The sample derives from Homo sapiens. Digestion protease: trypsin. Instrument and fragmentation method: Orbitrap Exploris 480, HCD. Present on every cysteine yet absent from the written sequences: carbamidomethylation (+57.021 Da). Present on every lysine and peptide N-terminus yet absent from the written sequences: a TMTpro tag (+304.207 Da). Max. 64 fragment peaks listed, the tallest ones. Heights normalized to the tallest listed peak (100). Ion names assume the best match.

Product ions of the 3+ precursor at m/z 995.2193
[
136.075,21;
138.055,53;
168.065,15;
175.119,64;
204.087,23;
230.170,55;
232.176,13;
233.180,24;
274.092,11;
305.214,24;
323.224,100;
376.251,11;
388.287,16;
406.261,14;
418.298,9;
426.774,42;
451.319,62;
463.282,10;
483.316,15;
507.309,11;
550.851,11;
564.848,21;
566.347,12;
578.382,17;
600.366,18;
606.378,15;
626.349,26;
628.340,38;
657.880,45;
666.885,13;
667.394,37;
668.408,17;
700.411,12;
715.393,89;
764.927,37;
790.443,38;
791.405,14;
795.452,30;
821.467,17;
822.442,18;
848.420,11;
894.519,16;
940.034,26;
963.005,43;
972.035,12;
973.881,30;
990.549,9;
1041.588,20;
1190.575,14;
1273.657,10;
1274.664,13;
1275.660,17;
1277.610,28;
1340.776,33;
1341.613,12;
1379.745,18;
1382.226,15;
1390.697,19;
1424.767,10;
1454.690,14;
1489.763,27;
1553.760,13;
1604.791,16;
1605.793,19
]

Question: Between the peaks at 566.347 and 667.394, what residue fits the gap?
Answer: Between the peaks lies a gap of 101.047, matching threonine (T), for which the residue mass is 101.048.

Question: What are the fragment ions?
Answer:
mz,ion
451.319,y1
667.394,y3
764.927,b8++
1340.776,y9
973.881,p-CH4SO+++
795.452,y4
305.214,intact tag
1041.588,y6
822.442,b9++
578.382,a3
894.519,y5
606.378,b3
406.261,b1
566.347,y2
972.035,b12++
700.411,b7++
507.309,b2

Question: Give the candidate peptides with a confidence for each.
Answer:
#1 TTVM(+15.99)VKN(+0.98)EDSLVFVQTDK [95%]

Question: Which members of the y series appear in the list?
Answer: y1, y2, y3, y4, y5, y6 and y9.

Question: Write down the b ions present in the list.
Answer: b1, b2, b3, b7, b8, b9 and b12.